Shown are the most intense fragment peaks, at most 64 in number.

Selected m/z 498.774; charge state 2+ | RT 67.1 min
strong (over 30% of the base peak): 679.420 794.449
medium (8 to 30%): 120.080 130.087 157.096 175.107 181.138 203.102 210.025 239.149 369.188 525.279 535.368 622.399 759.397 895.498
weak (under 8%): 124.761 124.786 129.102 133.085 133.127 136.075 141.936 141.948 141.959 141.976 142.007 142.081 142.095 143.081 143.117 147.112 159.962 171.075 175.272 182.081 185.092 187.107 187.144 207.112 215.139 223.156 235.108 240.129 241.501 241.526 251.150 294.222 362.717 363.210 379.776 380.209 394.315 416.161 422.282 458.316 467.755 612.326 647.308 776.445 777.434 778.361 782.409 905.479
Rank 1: TTDGSLQIR[+6.0201]
Probability correct: 99%
Could also be: none found
Chemical formula: C34[13C]6H71N13O16; Calculated mass: 995.5343 Da; Intensity explained: 51%; Protein's organism: Homo sapiens
Assigned peaks: a2 at 175.107, y1 at 181.138, b2-H2O at 185.092, b2 at 203.102, y2 at 294.222, y3 at 422.282, y4 at 535.368, y5 at 622.399, y6 at 679.420, y7-H2O at 776.445, y7-NH3 at 777.434, y7 at 794.449, y8 at 895.498

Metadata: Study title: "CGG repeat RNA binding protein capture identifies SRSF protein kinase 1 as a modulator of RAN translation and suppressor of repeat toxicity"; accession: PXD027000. Source species: Homo sapiens. Sample details: strain: HEK293T; material: cells; extract: FLAG pull-down of PP7-tagged RNA. The proteins were cleaved with trypsin. Instrument used: Orbitrap Fusion. Fragmentation used: HCD.